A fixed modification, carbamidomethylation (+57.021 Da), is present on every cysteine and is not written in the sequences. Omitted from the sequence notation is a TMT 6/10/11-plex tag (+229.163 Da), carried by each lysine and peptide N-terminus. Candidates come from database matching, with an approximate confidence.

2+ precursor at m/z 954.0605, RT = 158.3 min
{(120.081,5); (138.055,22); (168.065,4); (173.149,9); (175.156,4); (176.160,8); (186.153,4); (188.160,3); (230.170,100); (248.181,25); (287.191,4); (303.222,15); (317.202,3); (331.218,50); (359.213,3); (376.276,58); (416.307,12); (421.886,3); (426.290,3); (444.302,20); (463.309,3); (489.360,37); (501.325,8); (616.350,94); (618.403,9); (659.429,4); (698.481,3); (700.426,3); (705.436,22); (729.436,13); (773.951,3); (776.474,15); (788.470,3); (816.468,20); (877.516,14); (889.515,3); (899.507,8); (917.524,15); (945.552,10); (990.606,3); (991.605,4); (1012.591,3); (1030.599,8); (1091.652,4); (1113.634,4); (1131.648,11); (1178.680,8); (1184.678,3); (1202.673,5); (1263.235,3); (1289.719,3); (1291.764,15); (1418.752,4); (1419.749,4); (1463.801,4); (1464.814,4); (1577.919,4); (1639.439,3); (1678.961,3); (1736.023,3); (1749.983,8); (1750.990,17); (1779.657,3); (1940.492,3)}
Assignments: y1 +K at 376.276, y2 +I at 489.360, y3 +E at 618.403, y4 +S at 705.436, y5 +A at 776.474, y6 +T at 877.516, y7 +L at 990.606, y8 +T at 1091.652, y9 +S at 1178.680, y10 +L at 1291.764, y12 +GD at 1463.801, b1 +T at 331.218, b2 +I at 444.302, b3 +G at 501.325, b4 +D at 616.350, b5 +L at 729.436, b6 +S at 816.468, b7 +T at 917.524, b8 +L at 1030.599, b9 +T at 1131.648, b10 +A at 1202.673, b11 +S at 1289.719, b12 +E at 1418.752, b2-H2O at 426.290, b7-H2O at 899.507, b8-H2O at 1012.591, b9-H2O at 1113.634, b10-H2O at 1184.678, a1 at 303.222, a2 at 416.307, a6 at 788.470, a7 at 889.515, p-NH3++ at 945.552, whole tag at 230.170, b12 isotope at 1419.749, y12 isotope at 1464.814
Possible sequences:
* TIGDLSTLTASEIK: confident, 99%
Modified residues: only the fixed ones
Elemental formula: C78[13C]8H149N17[15N]2O28
Error: +1.9 ppm
Matched intensity: 79%
Cleavages seen: 13 of 13
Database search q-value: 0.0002
Observed mass: 1906.106 Da
Residues the ladder does not order: none

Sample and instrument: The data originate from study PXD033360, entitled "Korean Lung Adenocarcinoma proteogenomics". Taxon: Homo sapiens. Digestion protease: trypsin. Spectra were recorded on Q Exactive using HCD fragmentation.